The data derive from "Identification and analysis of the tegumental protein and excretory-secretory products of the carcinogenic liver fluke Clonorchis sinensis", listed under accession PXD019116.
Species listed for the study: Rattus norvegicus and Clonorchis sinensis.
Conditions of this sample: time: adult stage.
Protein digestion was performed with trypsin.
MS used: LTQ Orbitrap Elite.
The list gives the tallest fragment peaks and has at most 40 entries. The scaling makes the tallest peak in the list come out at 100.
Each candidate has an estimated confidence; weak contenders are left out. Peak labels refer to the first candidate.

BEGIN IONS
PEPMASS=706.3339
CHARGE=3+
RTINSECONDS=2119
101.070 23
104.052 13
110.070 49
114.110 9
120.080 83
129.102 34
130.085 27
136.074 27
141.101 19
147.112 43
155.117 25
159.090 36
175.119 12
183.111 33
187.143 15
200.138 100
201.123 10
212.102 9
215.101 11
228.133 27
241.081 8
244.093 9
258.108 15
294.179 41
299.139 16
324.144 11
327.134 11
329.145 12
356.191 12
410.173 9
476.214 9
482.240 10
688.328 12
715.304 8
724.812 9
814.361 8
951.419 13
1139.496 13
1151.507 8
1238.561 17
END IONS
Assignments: 147.11 y1 +K, 294.18 y2 +F, 482.24 y4 +GM, 1139.50 y10, 228.13 b2 +NL, 356.19 b3 +Q, 129.10 y1-H2O, 130.09 y1-NH3, 200.14 a2, 258.11 internal QE, 324.14 internal WH, 329.15 internal QEA, 101.07 imm Q, 104.05 imm M, 110.07 imm H, 120.08 imm F, 159.09 imm W
Proposed peptides:
  NLQEAWHVGRDEAEGMFK | good, 90%
Mods: none
Molecular formula: C92H137N27O29S
Theoretical neutral mass: 2115.9796 Da
Explained intensity: 64%
Backbone bonds with an ion: 6 of 17
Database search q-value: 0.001
From protein: Sarcoplasmic calcium-binding protein (CLF_100949, H2KNY0)
Residues: 318-335
Stretches of unproven order: N1-L2, E4-V8, G9-E14, G15-M16